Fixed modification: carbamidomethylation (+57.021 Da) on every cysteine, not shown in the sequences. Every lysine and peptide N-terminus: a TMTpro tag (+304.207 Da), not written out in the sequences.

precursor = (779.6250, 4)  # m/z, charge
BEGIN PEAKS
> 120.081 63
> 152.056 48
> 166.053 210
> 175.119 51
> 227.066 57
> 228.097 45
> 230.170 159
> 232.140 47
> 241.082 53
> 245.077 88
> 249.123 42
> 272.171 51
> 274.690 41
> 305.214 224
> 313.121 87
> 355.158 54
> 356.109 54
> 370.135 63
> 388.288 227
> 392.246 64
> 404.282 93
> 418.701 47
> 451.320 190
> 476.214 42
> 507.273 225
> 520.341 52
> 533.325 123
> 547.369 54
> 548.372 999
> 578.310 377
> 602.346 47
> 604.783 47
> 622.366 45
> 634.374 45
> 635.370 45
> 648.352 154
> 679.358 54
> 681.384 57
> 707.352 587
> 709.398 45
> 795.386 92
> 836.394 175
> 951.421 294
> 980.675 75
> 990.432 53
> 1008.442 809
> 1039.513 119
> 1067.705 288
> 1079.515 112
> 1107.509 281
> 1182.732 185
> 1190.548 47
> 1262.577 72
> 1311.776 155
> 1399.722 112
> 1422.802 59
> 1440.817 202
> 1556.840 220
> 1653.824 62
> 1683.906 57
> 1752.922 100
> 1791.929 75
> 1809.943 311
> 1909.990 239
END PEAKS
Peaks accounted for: y1 451.320; y2 548.372; y2++ 274.690; y3 980.675; y4 1067.705; y5 1182.732; y6 1311.776; y7 1440.817; y9 1683.906; b1 392.246; b2 507.273; b3 578.310; b4 707.352; b5 836.394; b6 951.421; b7 1008.442; b8 1107.509; y7-H2O 1422.802; y10-H3PO4 1752.922; y11-H3PO4 1809.943; b7-H2O 990.432; b9-H2O 1190.548; a4 679.358; a8 1079.515; int ED-H2O 227.066; int ED 245.077; int SK 520.341; int DSK 635.370; tag ion 305.214
Peptide: SDAEEDGVTGS[Phospho]QDEEDSKPK
ID confidence: very high, 98%
Alternatives: none found
PTMs: phosphorylation on S11; Elemental formula: C107[13C]21H207N26[15N]6O54P; Explained intensity: 67%; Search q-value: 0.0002; Protein match: Calnexin (Canx, P35564); Species: Mus musculus

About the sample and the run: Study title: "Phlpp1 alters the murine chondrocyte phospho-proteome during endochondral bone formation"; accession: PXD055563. The sample originates from Mus musculus. The sample: material: chondrocytes; extract: phosphopeptide enriched (Fe-NTA); fraction: 09. Cleaved with trypsin. Recorded on Orbitrap Fusion Lumos.